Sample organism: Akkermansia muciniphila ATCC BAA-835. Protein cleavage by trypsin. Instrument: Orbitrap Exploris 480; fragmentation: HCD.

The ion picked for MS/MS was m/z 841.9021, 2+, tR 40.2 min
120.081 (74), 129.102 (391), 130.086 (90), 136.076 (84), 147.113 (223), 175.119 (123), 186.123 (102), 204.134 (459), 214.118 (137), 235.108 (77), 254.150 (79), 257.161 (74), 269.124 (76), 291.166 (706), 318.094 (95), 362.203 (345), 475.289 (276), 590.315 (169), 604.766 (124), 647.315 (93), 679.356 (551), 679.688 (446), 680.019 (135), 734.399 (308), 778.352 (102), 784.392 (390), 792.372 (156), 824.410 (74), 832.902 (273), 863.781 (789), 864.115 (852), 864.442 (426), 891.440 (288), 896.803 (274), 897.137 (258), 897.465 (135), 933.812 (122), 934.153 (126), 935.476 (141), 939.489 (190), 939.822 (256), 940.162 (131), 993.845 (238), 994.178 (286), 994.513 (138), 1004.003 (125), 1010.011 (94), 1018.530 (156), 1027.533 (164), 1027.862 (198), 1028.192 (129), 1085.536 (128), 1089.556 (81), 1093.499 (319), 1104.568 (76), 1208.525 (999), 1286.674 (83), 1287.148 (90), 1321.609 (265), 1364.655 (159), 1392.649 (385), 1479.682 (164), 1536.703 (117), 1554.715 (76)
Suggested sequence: DFIRDMISDDLASGK, 90%
Modified residues: none | Molecular formula: C71H115N19O26S | Monoisotopic mass: 1681.7981 Da | Precursor error: -5.0 ppm | Explained intensity: 47% | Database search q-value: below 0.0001 | Protein's organism: Akkermansia muciniphila | Measured neutral mass: 1681.790 Da | Order taken from the database: F2-D5, S8-D9
Peak assignments: F immonium = 120.081 | y1-H2O = 129.102 | y1-NH3 = 130.086 | y1 = 147.113 | y2-H2O = 186.123 | y2 = 204.134 | a2 = 235.108 | y3 = 291.166 | internal SDD = 318.094 | y4 = 362.203 | y5 = 475.289 | y6 = 590.315 | b10^2+ = 604.766 | b5 = 647.315 | b6 = 778.352 | y14^2+ = 784.392 | y8 = 792.372 | prec-H2O^2+ = 832.902 | b7 = 891.440 | b9 = 1093.499 | b10 = 1208.525 | b11 = 1321.609 | a12 = 1364.655 | b12 = 1392.649 | b13 = 1479.682 | b14 = 1536.703